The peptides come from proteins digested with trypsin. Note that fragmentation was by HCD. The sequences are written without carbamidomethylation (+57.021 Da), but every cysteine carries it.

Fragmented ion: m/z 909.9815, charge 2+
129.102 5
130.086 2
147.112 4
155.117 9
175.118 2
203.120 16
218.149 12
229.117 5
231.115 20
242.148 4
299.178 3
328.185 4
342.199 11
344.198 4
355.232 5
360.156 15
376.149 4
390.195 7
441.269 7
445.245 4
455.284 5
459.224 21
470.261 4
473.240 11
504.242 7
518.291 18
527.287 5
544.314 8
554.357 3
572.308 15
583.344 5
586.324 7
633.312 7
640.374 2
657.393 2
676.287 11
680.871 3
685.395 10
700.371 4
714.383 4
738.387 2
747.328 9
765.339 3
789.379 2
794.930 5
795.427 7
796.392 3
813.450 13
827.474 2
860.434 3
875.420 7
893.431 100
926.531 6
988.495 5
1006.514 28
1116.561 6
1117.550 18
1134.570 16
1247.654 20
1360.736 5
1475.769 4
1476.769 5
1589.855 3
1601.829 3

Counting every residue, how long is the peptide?
Number of residues: 16.

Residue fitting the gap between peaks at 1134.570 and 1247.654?
The residue matching the gap of 113.084 is leucine or isoleucine (L/I), residue mass 113.084.

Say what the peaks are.
147.112 = y1; 218.149 = y2; 390.195 = y4; 518.291 = y5; 633.312 = y6; 893.431 = y8; 1006.514 = y9; 1134.570 = y10; 1247.654 = y11; 1360.736 = y12; 680.871 = y12^2; 1475.769 = y13; 738.387 = y13^2; 794.930 = y14^2; 231.115 = b2; 344.198 = b3; 459.224 = b4; 572.308 = b5; 685.395 = b6; 813.450 = b7; 926.531 = b8; 1601.829 = b14; 129.102 = y1-18; 130.086 = y1-17; 875.420 = y8-18; 988.495 = y9-18; 1116.561 = y10-18; 1117.550 = y10-17; 203.120 = a2; 544.314 = a5; 657.393 = a6; 229.117 = internal LD; 242.148 = internal LQ; 342.199 = internal LDL; 355.232 = internal LLQ; 360.156 = internal MLD; 376.149 = internal PYD; 455.284 = internal LDLL; 470.261 = internal DLLQ; 473.240 = internal MLDL; 504.242 = internal PYDK; 676.287 = internal PYDKGD; 795.427 = y14^2+i; 1476.769 = y13+i

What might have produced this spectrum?
#1 VMLDLLQIPYDKGDAK [99%]

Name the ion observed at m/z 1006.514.
At m/z 1006.514 the ion is y9, which denotes the last 9 residues (IPYDKGDAK), charge 1+.

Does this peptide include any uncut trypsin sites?
The peptide has 1, after K12.

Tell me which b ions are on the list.
b2, b3, b4, b5, b6, b7, b8 and b14.